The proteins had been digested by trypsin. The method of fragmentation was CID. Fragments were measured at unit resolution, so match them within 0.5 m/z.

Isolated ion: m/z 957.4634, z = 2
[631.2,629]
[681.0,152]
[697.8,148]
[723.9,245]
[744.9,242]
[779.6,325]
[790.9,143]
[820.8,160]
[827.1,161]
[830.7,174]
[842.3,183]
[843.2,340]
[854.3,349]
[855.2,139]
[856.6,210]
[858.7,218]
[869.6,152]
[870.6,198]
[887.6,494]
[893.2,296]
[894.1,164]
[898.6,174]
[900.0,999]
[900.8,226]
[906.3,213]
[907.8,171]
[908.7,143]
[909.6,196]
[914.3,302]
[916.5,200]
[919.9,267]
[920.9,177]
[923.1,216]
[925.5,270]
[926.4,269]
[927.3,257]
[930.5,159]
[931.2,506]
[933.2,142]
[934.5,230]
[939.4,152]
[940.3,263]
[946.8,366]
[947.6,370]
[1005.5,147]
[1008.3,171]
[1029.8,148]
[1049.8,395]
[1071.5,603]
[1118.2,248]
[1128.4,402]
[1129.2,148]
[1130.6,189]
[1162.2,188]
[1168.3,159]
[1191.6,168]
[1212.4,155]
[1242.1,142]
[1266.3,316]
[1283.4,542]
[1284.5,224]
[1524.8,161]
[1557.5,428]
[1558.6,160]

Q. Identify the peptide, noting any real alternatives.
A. DLKPENVLVC(+57.02)DPAC(+57.02)QR, firm, 99%

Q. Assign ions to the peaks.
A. 631.2 -> y5, 906.3 -> y7, 1005.5 -> y8, 1118.2 -> y9, 1557.5 -> y13, 779.6 -> y13++, 843.2 -> y14++, 900.0 -> y15++, 1008.3 -> b9, 1168.3 -> b10, 1283.4 -> b11, 1284.5 -> b11 iso1, 1558.6 -> y13 iso1

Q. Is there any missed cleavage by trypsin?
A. No.

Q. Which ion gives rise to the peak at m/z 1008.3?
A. m/z 1008.3 corresponds to b9, i.e. the first 9 residues (DLKPENVLV), charge 1+.

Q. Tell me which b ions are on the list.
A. b9, b10 and b11.

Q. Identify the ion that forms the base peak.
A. The ion y15++ gives the peak at m/z 900.0; it corresponds to the last 15 residues (LKPENVLVCDPACQR), charge 2+.